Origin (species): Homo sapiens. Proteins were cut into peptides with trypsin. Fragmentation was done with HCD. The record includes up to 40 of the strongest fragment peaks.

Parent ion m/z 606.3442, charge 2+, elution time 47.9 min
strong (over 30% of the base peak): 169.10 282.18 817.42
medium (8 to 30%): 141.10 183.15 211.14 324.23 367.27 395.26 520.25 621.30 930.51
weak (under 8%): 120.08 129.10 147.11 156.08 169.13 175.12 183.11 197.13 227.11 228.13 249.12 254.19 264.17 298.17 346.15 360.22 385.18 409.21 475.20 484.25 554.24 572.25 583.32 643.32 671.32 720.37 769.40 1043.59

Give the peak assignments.
147.11 = y1 +K; 360.22 = y4 +GGV; 520.25 = y5 +C[Carbamidomethyl]; 621.30 = y6 +T; 720.37 = y7 +V; 817.42 = y8 +P; 409.21 = y8++; 930.51 = y9 +L; 1043.59 = y10 +L; 169.10 = b2 +AP; 282.18 = b3 +L; 395.26 = b4 +L; 129.10 = y1-H2O; 264.17 = b3-H2O; 141.10 = a2; 254.19 = a3; 367.27 = a4; 169.13 = PV-CO internal; 183.15 = PL-CO internal; 197.13 = PV internal; 211.14 = PL internal; 298.17 = PVT internal; 324.23 = PLL internal; 572.25 = PVTC[Carbamidomethyl]GG internal

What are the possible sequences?
1. APLLPVTC[Carbamidomethyl]GGVK (99%)

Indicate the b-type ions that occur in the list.
b2, b3 and b4.

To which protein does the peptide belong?
Nuclear body protein SP140 (SP140, Q13342), residues 587 to 598 (other genes whose proteins hold it: 1).

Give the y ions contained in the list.
y1, y4, y5, y6, y7, y8, y9 and y10.

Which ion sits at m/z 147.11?
The identity of the m/z 147.11 peak is y1: the last residue (K), charge 1+.